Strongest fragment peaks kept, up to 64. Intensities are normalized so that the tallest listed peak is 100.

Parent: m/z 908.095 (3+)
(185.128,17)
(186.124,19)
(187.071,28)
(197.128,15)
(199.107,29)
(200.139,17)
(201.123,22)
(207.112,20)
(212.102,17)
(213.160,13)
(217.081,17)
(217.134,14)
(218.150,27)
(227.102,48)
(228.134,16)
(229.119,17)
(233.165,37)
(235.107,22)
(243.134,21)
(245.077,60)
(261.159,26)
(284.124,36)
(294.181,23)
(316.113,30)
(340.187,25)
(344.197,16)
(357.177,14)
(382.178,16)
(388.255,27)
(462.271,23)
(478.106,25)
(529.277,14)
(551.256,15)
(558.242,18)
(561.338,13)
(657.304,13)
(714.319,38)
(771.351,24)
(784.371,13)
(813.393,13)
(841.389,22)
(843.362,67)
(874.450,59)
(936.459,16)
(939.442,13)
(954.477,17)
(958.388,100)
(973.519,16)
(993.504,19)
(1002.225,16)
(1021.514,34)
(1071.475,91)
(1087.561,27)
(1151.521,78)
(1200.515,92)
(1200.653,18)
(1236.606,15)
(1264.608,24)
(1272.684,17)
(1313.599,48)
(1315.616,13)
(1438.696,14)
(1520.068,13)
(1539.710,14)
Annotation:
mz,ion
233.17,a2
261.16,b2
284.12,int(GPE)
340.19,int(PEL)
344.20,b3-H2O
551.26,y4
657.30,y10²⁺
714.32,y5
784.37,b7
813.39,a8
841.39,b8
843.36,y6
936.46,b9-H2O
954.48,b9
958.39,y7
1071.48,y8
1200.52,y9
1313.60,y10
Assignment: IFTAM(+15.99)GFGIATGPELELDEYNFDR
Confidence: 0.99
Mods: oxidation on M5 | Elemental formula: C123H180N28O40S | Calculated mass: 2721.2632 Da | Bond coverage: 11 of 23 | Protein: Phenylalanine--tRNA ligase alpha subunit (pheS, Q8KAM6) | Organism: Chlorobaculum tepidum | Order not fixed by the main ion series: I1-F2, T3-F7, A10-E14, N21-R24

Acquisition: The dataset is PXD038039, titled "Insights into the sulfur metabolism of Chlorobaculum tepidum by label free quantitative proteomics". Species sampled: Chlorobaculum tepidum TLS. Sample details: material: whole cell lysate; time: 20 hours post incubation. The proteins underwent trypsin digestion. MS2 fragmentation method: HCD.